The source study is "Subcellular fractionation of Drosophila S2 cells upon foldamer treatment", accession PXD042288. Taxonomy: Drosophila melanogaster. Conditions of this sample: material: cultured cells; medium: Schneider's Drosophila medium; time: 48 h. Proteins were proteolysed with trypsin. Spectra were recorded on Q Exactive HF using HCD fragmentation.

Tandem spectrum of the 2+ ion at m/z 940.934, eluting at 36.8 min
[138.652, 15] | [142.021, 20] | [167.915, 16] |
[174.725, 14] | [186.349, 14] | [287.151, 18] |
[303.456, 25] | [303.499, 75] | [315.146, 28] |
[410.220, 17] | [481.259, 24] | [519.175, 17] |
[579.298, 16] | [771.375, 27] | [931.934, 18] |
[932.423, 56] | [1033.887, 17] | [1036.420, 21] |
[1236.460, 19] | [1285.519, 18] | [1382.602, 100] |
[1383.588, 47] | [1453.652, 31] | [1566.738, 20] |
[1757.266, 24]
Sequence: QWIAPHDFDHSEAEAK
ID confidence: fairly high
Could also be: none found
Molecular formula: C84H117N23O27; Explained intensity: 53%; Bonds covered: 5 of 15; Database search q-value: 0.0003; Protein: Reticulocalbin-3 (scf, Q9W0H8); Residues whose order the peaks leave open: Q1-W2, H6-D9, H10-K16
Identified fragments: 771.375 -> y7, 1285.519 -> y11, 1382.602 -> y12, 1453.652 -> y13, 1566.738 -> y14, 315.146 -> b2, 410.220 -> b3-H2O, 481.259 -> b4-H2O, 579.298 -> b5-NH3, 287.151 -> a2, 931.934 -> precursor-H2O 2+, 932.423 -> precursor-NH3 2+